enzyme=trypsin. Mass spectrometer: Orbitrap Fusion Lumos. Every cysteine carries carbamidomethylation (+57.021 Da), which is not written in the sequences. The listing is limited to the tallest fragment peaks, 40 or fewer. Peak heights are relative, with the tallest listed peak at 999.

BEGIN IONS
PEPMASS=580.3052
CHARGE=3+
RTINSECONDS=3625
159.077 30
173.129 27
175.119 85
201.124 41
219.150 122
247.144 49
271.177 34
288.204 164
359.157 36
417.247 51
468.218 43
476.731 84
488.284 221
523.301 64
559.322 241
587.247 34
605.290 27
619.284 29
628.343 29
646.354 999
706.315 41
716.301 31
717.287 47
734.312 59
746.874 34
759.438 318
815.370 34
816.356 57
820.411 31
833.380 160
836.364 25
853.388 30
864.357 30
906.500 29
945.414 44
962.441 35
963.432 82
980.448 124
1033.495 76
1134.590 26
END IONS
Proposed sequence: unknown
Neutral mass: 1737.894 Da